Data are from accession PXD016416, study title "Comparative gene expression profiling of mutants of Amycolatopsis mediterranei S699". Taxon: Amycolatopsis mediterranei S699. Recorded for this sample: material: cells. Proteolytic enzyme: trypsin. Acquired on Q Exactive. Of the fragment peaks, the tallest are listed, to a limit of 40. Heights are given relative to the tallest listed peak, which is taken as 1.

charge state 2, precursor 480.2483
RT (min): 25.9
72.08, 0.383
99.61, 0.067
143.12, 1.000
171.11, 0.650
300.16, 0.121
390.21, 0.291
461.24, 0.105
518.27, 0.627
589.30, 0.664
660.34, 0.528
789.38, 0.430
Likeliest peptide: AVEAAGAGSAR
Reliability: confident, 99%
Chemical formula: C38H66N14O15
Precursor error: -1.2 ppm
Share of listed intensity explained: 99%
Backbone bonds with an ion: 6 of 10
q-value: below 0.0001
Taxon: Amycolatopsis mediterranei
Order taken from the database: A1-V2, G8-R11
Matched peaks: y4 at 390.21, y5 +A at 461.24, y6 +G at 518.27, y7 +A at 589.30, y8 +A at 660.34, y9 +E at 789.38, b2 +AV at 171.11, b3 +E at 300.16, a2 at 143.12, imm(V) at 72.08